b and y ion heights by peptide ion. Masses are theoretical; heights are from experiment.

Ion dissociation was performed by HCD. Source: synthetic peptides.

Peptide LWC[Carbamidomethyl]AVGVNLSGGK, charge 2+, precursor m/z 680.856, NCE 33
147.113 15 y1
204.134 13 y2
261.156 14 y3
300.171 64 b2
348.188 33 y4
460.201 26 b3
461.272 16 y5
531.238 9 b4
575.315 30 y6
624.314 3 y12^2+
674.383 17 y7
731.405 100 y8
830.473 57 y9
901.510 62 y10
1061.541 88 y11
1247.620 6 y12

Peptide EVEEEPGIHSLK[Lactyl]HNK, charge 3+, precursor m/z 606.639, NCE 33
147.113 4 y1
229.118 9 b2
261.156 15 y2
358.161 2 b3
398.215 12 y3
399.727 1 y6^2+
468.257 12 y7^2+
487.203 1 b4
524.799 3 y8^2+
553.309 10 y9^2+
598.331 7 y4
601.836 100 y10^2+
666.357 6 y11^2+
711.415 5 y5
730.878 9 y12^2+
795.400 16 y13^2+
798.447 20 y6
844.934 3 y14^2+
935.506 22 y7
1048.590 2 y8
1105.611 4 y9
1202.664 9 y10
1331.707 1 y11

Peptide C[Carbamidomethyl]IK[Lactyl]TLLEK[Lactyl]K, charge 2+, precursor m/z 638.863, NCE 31
147.113 57 y1
274.122 7 b2
288.147 2 b4^2+
295.181 3 y4^2+
347.229 75 y2
402.247 15 y6^2+
474.238 5 b3
476.271 29 y3
502.305 5 y7^2+
558.847 1 y8^2+
575.286 1 b4
589.356 38 y4
702.440 31 y5
801.454 6 b6
803.487 72 y6
930.496 1 b7
1003.603 100 y7
1116.688 5 y8

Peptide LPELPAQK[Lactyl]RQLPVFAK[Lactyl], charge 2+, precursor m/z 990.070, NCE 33
211.144 35 b2
340.187 10 b3
437.239 85 y3
550.324 100 b5
621.361 34 b6

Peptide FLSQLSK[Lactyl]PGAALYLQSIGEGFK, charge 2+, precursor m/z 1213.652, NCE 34
147.113 12 y1
261.160 47 b2
294.181 11 y2
348.192 22 b3
351.203 16 y3
476.250 20 b4
537.267 44 y5
589.334 11 b5
650.351 18 y6
737.383 45 y7
865.441 12 y8
978.525 27 y9
1141.589 27 y10
1254.673 13 y11
1550.821 100 y15

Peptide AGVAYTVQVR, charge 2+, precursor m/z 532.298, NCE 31
129.066 21 b2
175.119 81 y1
228.134 100 b3
274.187 21 y2
299.171 18 b4
301.685 1 y5^2+
383.216 15 y6^2+
402.246 13 y3
418.735 8 y7^2+
501.314 20 y4
602.362 60 y5
765.425 91 y6
836.462 89 y7
935.531 1 y8
992.552 1 y9